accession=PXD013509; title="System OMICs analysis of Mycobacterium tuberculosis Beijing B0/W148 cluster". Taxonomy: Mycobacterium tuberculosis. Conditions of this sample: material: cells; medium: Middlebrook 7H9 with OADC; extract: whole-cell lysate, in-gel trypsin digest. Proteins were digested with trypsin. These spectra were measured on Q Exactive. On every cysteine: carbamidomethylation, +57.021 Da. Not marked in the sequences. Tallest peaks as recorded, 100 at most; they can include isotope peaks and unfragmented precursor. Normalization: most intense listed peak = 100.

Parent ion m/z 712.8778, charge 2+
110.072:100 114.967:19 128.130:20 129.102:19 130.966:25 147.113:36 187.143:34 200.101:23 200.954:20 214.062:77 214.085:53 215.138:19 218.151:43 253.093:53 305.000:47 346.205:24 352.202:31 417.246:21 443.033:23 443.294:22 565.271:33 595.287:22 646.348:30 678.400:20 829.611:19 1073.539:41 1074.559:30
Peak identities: 147.113 is y1+ +K, 218.151 is y2+ +A, 346.205 is y3+ +Q, 417.246 is y4+ +A, 646.348 is y7+ +SAA, 1073.539 is y11+, 215.138 is b2+ +TL, 352.202 is b3+ +H, 595.287 is b5+ +DQ, 129.102 is y1-H2O+, 187.143 is a2+, 253.093 is internal HD, 110.072 is immonium H
Call: TLHDQALSAAAQAK (99%)
PTMs: none
Molecular formula: C60H101N19O21
Error: -0.6 ppm
Bond coverage: 8 of 13
Source protein: PspA protein (pspA, P9WHP5)
Residues: 121-134
Protein's organism: Mycobacterium tuberculosis
Residues the ladder does not order: T1-L2, D4-Q5, A6-L7, S8-A10